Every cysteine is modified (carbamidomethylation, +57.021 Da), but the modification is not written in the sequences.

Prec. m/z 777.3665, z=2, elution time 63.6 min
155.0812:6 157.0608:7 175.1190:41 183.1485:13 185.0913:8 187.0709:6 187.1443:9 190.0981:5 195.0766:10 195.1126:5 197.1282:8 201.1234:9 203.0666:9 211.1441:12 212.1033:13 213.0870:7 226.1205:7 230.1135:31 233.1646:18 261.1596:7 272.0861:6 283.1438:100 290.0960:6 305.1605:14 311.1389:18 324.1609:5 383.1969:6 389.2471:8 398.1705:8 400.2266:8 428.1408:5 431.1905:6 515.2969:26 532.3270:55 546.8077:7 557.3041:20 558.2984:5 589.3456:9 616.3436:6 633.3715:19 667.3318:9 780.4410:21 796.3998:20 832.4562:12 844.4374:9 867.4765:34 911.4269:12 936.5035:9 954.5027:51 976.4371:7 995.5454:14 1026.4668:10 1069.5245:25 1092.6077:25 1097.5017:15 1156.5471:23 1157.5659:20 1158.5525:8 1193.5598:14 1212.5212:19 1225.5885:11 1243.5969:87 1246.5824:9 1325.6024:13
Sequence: FYSSDSSFTPLFR (0.99)
PTMs: none
Calculated mass: 1552.7198 Da
Mass error: -0.9 ppm
Bond coverage: 9 of 12
Protein: 30 kDa heat shock protein (MMYC01_201036, A0A175WDG0)
Protein positions: 8-20
Organism: Madurella mycetomatis
Precursor neutral mass: 1552.718 Da
Order taken from the database: F1-Y2, P10-F12
Peaks accounted for: 175.12 -> y1; 183.15 -> internal-PL-28; 203.07 -> internal-SD; 211.14 -> internal-PL; 233.16 -> internal-LF-28; 261.16 -> internal-LF; 272.09 -> internal-SSD-18; 283.14 -> a2; 290.10 -> internal-SSD; 305.16 -> y2-17; 311.14 -> b2; 398.17 -> b3; 515.30 -> y4-17; 532.33 -> y4; 616.34 -> y5-17; 633.37 -> y5; 780.44 -> y6; 867.48 -> y7; 936.50 -> y8-18; 954.50 -> y8; 1069.52 -> y9; 1225.59 -> y11-18; 1243.60 -> y11

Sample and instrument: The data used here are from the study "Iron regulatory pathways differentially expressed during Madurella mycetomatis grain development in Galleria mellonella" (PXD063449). This one is from Madurella mycetomatis. The sample: strain: MM55; material: mycelia; treatment: iron limitation; time: 7 days; medium: iron-deplete yeast nitrogen base with glucose and glutamine, pH 6.5; extract: SDS lysate, FASP tryptic digest. Proteins were digested with trypsin. Which instrument and fragmentation? Q Exactive and HCD.